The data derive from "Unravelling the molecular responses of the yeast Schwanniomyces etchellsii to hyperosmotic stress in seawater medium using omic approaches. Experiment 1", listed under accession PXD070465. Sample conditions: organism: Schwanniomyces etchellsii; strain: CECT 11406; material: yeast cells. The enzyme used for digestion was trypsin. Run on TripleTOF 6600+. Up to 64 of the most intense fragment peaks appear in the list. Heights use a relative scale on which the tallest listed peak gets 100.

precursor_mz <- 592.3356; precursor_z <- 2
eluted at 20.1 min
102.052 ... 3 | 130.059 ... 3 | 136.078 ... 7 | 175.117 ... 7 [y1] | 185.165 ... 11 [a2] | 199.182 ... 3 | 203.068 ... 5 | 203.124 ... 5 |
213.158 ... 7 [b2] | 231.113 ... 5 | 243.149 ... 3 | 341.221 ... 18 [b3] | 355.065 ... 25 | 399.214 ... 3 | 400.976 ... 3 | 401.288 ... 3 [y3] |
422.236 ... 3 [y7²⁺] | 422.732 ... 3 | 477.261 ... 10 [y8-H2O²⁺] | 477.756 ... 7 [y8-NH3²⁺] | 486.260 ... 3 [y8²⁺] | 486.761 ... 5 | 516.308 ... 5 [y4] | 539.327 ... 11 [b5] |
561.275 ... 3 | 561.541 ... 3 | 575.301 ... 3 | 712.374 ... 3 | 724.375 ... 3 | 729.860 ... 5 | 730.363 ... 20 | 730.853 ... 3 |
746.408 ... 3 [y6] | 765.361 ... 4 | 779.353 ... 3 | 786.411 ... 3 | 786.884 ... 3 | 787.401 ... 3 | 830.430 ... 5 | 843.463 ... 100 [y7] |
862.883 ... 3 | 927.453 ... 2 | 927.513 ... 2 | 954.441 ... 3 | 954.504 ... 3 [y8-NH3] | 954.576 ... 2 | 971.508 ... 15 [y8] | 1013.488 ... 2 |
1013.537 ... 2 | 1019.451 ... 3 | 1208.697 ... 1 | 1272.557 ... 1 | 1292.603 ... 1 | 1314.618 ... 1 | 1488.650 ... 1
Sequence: LVQPTEDLLR (prob. 0.99)
Modified residues: none
Formula: C52H90N14O17
Theoretical neutral mass: 1182.6608 Da
Observed mass: 1182.657 Da